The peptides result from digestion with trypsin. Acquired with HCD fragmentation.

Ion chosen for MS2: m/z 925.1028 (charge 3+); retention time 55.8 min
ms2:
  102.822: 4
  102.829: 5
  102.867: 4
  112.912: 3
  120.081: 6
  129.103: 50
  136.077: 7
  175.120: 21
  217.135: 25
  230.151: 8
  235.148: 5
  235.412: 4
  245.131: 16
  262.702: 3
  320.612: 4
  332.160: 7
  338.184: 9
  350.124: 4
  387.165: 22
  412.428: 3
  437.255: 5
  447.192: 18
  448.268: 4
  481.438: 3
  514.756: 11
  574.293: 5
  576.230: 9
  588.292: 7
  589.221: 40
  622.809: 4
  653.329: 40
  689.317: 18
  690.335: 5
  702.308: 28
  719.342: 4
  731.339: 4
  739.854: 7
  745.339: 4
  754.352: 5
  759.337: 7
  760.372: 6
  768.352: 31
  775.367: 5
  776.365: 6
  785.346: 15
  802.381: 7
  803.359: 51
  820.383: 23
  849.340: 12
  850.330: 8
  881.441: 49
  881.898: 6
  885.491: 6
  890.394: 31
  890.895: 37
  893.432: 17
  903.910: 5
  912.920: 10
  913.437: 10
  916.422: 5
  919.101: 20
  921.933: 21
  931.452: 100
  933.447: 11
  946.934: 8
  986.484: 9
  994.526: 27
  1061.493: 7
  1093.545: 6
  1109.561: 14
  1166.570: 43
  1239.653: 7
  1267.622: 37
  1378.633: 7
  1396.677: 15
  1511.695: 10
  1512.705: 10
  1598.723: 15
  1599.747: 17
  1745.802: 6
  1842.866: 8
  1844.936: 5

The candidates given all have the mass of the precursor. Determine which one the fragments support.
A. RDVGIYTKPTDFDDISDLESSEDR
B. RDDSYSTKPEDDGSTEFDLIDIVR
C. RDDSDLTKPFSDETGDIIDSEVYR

Chosen: C (RDDSDLTKPFSDETGDIIDSEVYR).

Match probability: 0.99
Annotated peaks: 120.081 -> imm F, 136.077 -> imm Y, 175.120 -> y1, 217.135 -> internal PF-28, 230.151 -> internal TK, 245.131 -> internal PF, 332.160 -> internal PFS, 338.184 -> y2, 387.165 -> b3, 437.255 -> y3, 447.192 -> internal PFSD, 514.756 -> b9^2, 576.230 -> internal PFSDE, 588.292 -> b10^2, 589.221 -> b5, 622.809 -> b11-18^2, 653.329 -> y5, 689.317 -> b12^2, 702.308 -> b6, 745.339 -> b13-17^2, 768.352 -> y6, 775.367 -> a7, 785.346 -> b7-18, 803.359 -> b7, 881.441 -> y7, 890.394 -> b16^2, 890.895 -> b16^2 M+1, 912.920 -> y16-18^2, 913.437 -> b8-18, 919.101 -> p-18^3, 921.933 -> y16^2, 931.452 -> b8, 946.934 -> b17^2, 994.526 -> y8, 1109.561 -> y9, 1166.570 -> y10, 1267.622 -> y11, 1396.677 -> y12, 1511.695 -> y13, 1512.705 -> y13 M+1, 1598.723 -> y14, 1745.802 -> y15, 1842.866 -> y16